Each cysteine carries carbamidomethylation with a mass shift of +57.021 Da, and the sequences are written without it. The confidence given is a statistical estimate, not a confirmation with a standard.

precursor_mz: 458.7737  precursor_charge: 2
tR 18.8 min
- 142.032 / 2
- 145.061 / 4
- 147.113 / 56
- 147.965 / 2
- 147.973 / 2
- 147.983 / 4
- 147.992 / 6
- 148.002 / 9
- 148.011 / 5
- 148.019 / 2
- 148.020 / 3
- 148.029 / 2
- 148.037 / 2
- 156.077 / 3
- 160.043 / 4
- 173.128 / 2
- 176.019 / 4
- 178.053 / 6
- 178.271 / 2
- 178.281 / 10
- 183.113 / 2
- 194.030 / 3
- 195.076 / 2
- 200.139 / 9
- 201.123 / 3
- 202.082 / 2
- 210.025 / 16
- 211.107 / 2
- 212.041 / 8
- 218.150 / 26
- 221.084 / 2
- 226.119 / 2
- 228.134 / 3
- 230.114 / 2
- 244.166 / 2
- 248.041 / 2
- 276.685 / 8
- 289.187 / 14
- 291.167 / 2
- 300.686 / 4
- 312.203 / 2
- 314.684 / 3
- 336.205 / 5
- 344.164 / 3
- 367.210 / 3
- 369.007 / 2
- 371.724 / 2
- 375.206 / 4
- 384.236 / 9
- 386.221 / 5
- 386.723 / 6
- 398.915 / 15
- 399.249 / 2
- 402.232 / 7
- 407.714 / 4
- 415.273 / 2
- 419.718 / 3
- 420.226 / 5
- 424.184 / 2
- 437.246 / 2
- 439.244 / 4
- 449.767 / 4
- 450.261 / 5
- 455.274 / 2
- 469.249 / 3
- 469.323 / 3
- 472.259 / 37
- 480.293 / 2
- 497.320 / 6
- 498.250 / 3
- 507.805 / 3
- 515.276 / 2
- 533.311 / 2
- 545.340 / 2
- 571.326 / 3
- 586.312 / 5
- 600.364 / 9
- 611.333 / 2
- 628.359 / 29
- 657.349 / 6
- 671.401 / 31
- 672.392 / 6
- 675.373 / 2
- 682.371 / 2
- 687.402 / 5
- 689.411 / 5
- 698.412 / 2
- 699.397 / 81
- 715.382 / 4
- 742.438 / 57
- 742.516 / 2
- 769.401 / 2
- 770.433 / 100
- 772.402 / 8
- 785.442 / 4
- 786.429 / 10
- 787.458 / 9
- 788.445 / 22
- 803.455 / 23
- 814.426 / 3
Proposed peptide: INRLMAAK, probability 0.99
Precursor error: +0.5 ppm | Cleavages seen: 7 of 7 | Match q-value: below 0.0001 | From protein: Pericentriolar material 1 protein (PCM1, Q15154) | Species: Homo sapiens | Residues whose order the peaks leave open: none
Fragment annotation: 147.113 (y1), 200.139 (a2), 201.123 (y2-NH3), 211.107 (b2-NH3), 218.150 (y2), 228.134 (b2), 289.187 (y3), 314.684 (b5(2+)), 367.210 (b3-NH3), 384.236 (b3), 402.232 (y7(2+)), 420.226 (y4), 449.767 (precursor-H2O(2+)), 450.261 (precursor-NH3(2+)), 469.323 (a4), 480.293 (b4-NH3), 497.320 (b4), 515.276 (NRLM internal), 533.311 (y5), 600.364 (a5), 611.333 (b5-NH3), 628.359 (b5), 671.401 (a6), 672.392 (y6-NH3), 682.371 (b6-NH3), 689.411 (y6), 699.397 (b6), 742.438 (a7), 770.433 (b7), 786.429 (y7-NH3), 803.455 (y7)

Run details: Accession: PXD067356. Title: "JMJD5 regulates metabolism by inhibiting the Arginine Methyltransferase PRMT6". Organisms in this study: Homo sapiens and Mus musculus. Experimental condition: genotype: JMJD5 wild type. Digestion was done with trypsin. Setup: Orbitrap Fusion Lumos, HCD.